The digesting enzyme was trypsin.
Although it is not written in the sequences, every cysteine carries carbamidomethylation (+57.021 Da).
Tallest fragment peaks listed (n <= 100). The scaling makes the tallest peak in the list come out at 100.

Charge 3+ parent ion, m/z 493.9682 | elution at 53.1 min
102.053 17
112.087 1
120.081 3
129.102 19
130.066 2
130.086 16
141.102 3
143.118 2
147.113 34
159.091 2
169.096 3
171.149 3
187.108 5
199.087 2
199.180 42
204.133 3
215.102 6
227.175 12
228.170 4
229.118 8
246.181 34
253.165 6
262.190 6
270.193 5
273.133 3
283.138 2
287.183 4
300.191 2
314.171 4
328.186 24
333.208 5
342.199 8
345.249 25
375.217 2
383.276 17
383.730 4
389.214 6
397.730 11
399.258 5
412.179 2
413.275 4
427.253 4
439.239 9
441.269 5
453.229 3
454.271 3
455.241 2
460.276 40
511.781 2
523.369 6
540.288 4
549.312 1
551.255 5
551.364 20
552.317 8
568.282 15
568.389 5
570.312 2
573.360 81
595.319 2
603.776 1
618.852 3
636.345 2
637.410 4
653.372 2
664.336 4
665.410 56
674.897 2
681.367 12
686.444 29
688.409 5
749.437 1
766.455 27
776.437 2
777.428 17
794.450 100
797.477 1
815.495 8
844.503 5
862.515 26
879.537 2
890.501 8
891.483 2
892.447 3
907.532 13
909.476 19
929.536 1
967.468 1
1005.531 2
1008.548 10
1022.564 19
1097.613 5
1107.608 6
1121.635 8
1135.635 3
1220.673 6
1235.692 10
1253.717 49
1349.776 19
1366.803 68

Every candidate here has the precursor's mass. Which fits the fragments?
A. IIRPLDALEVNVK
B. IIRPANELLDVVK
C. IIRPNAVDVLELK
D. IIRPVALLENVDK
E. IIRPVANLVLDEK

Pick B, IIRPANELLDVVK.

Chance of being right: 99%
Assigned peaks: 794.45 (b7), 573.36 (y5), 1366.80 (y12), 665.41 (b6), 1253.72 (y11), 199.18 (a2), 460.28 (y4), 246.18 (y2), 147.11 (y1), 686.44 (y6), 766.46 (a7), 345.25 (y3), 328.19 (internal LDV), 551.36 (b5), 1349.78 (y12-NH3), 129.10 (y1-H2O), 383.28 (b3), 777.43 (b7-NH3), 102.05 (imm(E)), 130.09 (y1-NH3), 907.53 (b8), 227.18 (b2), 397.73 (b7++), 439.24 (internal RPAN), 342.20 (internal LLD), 890.50 (b8-NH3), 229.12 (internal LD), 215.10 (internal DV), 523.37 (a5), 389.21 (b7-NH3++), 333.21 (b6++), 270.19 (internal IR), 187.11 (internal DV-CO), 1097.61 (y10), 441.27 (internal LLDV), 427.25 (internal LDVV), 314.17 (internal DVV), 228.17 (y2-H2O), 637.41 (a6), 287.18 (y5++), 1135.64 (b10), 618.85 (y11-NH3++), 141.10 (internal PA-CO), 169.10 (internal PA), 454.27 (b8++), 674.90 (y12-H2O++), 412.18 (internal PANE), 879.54 (a8), 283.14 (internal PAN), 776.44 (b7-H2O), 929.54 (y8), 797.48 (y7-H2O), 112.09 (imm(R-NH3)), 549.31 (y10++)